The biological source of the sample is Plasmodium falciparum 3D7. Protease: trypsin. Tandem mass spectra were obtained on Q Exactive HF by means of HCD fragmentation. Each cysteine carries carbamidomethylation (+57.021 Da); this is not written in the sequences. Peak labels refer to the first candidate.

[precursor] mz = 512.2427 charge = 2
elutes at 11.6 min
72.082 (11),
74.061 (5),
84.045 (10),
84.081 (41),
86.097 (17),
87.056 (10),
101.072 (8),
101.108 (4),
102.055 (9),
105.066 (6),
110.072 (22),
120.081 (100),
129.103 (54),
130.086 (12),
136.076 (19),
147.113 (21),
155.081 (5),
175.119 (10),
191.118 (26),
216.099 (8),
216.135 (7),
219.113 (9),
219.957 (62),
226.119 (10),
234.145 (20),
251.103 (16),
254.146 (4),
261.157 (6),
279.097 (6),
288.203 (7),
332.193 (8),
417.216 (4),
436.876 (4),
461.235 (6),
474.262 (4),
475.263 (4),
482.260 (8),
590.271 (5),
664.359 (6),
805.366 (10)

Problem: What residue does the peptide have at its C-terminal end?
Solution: K = lysine.

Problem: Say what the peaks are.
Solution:
147.113,y1
261.157,y2
332.193,y3
461.235,y4
590.271,y5
805.366,y7
219.113,b2
129.103,y1-H2O
130.086,y1-NH3
191.118,a2
84.045,immonium E-H2O
84.081,immonium K-NH3
87.056,immonium N
101.072,immonium Q
101.108,immonium K
102.055,immonium E
120.081,immonium F

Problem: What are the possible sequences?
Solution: FASQEEANK
Match probability: 99%

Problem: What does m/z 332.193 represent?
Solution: Ion y3 is the peak at m/z 332.193: the last 3 residues (ANK), charge 1+.

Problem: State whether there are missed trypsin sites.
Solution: No site was missed.

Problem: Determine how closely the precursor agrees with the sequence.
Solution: Computed m/z 512.2407, giving +3.9 ppm error.

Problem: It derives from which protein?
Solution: Polyadenylate-binding protein (PF3D7_1224300, Q8I5H4), residues 497 to 505.